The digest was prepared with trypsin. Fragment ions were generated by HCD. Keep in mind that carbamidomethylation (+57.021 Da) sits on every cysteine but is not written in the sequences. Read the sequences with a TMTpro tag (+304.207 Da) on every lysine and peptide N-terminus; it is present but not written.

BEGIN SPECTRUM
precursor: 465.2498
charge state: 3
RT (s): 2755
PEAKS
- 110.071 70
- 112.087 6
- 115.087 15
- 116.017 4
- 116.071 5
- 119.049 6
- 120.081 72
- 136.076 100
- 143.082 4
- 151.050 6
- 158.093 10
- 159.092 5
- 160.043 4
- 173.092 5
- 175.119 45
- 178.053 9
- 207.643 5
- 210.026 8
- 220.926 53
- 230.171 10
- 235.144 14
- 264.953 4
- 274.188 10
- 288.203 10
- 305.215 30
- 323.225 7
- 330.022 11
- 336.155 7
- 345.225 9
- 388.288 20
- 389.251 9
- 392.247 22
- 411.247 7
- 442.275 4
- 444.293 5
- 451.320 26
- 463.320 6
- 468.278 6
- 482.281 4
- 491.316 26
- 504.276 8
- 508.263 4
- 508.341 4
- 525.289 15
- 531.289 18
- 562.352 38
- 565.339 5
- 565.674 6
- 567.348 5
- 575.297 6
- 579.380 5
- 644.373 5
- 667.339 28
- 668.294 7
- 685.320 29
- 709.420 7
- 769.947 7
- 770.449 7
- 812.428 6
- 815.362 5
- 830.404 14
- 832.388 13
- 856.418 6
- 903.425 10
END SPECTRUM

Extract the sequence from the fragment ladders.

Precursor neutral mass is 1392.728 Da (m/z 465.2498, charge state 3+).

y ions, from the C-terminus, starting at water plus a proton (19.018):
y1 175.119: +156.101 = R
y2 274.188: +99.069 = V
y3 411.247: +137.059 = H
y4 525.289: +114.042 = N
y5 685.320: +160.031 = C(+57.02)
y6 832.388: +147.068 = F
y7 903.425: +71.037 = A
From the last y ion to the intact peptide (MH+): 490.31 = a gap consistent with S + V, after taking off the terminal +304.21

The b series goes from the N-terminus, and its starting value is a proton (1.007):
b1 392.247: +391.240 = S with the terminal +304.21
b2 491.316: +99.069 = V
b3 562.352: +71.036 = A
b4 709.420: +147.068 = F

SVAFCNHVR is the matched peptide, and its calculated mass is 1392.726 Da.

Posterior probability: 0.99
Identified fragments: 110.071 imm(H), 112.087 imm(R-NH3), 120.081 imm(F), 158.093 y1-NH3, 175.119 y1, 274.188 y2, 305.215 tag ion, 392.247 b1, 411.247 y3, 463.320 a2, 491.316 b2, 508.263 y4-NH3, 525.289 y4, 562.352 b3, 668.294 y5-NH3, 685.320 y5, 709.420 b4, 815.362 y6-NH3, 832.388 y6, 903.425 y7